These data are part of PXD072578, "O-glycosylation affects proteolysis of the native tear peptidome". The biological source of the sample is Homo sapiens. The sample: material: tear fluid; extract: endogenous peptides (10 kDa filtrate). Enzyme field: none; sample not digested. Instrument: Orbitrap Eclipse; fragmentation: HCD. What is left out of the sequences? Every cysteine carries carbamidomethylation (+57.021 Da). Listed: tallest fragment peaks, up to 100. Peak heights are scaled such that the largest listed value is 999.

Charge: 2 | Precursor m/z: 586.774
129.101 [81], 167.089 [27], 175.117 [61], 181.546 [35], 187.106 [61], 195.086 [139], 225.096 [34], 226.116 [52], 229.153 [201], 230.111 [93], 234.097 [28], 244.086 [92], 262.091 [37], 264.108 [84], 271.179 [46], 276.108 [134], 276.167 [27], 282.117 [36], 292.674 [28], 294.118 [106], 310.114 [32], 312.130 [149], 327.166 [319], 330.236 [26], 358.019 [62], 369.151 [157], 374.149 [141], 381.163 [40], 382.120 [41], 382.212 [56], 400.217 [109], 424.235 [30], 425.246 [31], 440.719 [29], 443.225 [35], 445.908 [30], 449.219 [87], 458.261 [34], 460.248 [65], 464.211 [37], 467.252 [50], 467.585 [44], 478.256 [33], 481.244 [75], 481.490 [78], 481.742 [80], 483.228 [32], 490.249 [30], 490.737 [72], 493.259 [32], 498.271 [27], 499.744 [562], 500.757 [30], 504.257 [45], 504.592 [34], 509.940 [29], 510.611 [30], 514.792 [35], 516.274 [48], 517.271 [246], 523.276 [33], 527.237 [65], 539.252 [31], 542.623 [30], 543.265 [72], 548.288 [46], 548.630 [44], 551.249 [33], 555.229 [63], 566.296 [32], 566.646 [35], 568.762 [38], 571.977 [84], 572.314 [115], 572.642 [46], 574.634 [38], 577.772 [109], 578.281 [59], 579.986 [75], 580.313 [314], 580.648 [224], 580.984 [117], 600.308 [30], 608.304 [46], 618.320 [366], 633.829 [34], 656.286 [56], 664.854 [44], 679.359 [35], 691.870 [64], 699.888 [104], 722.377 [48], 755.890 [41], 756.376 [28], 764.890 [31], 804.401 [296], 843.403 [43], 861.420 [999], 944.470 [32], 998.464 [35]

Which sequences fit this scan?
SSHGWTGPSTR
Confidence: very strong, 99%

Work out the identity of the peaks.
175.117 is y1, 195.086 is int HG, 225.096 is int SH, 276.167 is y2, 294.118 is b3-18, 312.130 is b3, 369.151 is b4, 443.225 is y4-17, 460.248 is y4, 490.737 is y9-18^2, 499.744 is y9^2, 517.271 is y5, 527.237 is a5, 543.265 is y10^2, 555.229 is b5, 577.772 is precursor-18^2, 600.308 is y6-18, 618.320 is y6, 656.286 is b6, 804.401 is y7, 843.403 is y8-18, 861.420 is y8